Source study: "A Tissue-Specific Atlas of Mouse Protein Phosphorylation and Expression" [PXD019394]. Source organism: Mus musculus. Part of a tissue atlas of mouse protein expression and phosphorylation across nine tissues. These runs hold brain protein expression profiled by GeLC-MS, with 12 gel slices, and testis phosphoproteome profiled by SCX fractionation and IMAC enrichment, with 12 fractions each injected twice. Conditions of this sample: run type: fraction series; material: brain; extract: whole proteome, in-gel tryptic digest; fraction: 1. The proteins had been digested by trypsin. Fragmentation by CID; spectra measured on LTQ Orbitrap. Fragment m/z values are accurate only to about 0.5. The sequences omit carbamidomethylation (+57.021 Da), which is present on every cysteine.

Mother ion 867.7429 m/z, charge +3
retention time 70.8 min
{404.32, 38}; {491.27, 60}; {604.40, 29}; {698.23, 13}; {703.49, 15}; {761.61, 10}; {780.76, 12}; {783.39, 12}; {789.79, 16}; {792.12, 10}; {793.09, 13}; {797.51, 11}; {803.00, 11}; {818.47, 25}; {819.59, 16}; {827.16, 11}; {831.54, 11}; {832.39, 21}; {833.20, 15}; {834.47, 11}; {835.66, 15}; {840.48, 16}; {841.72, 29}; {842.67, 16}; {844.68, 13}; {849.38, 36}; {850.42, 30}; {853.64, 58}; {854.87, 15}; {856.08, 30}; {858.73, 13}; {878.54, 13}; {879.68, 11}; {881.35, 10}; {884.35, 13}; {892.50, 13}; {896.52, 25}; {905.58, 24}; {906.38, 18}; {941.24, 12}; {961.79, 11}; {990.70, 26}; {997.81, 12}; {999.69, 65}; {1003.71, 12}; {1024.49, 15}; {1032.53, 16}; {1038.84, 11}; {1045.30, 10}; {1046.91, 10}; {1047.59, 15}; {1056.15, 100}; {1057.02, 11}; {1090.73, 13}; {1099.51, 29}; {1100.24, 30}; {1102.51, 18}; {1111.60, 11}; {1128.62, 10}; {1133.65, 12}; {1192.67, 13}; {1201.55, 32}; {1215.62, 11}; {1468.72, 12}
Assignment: TVYSSSTAVQSDEIDLSDVLSGN(deam)GR
Est. probability: 90%
Runners-up: -
Modifications: deamidation on N23
Calculated monoisotopic mass: 2600.2089 Da
Mass error: -0.8 ppm
Cleavages seen: 13 of 24
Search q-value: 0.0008
Source protein: Dual E2 ubiquitin-conjugating enzyme/E3 ubiquitin-protein ligase BIRC6 (Birc6, O88738)
Position in protein: 1524-1548
Measured neutral mass: 2600.207 Da
Fragment ions: y4 = 404.32; y5 = 491.27; y6 = 604.40; y7 = 703.49; b15-H2O++ = 783.39; y15++ = 789.79; b8 = 797.51; y8 = 818.47; y8 isotope = 819.59; b16++ = 849.38; y16++ = 853.64; b9-H2O = 878.54; b17++ = 892.50; b9 = 896.52; y9 = 905.58; b18-H2O++ = 941.24; b19-H2O++ = 990.70; b19++ = 999.69; b10 = 1024.49; y20++ = 1032.53; b20++ = 1056.15; b21-H2O++ = 1090.73; b21++ = 1099.51; b11 = 1111.60; y11 = 1133.65; y23++ = 1201.55; b14 = 1468.72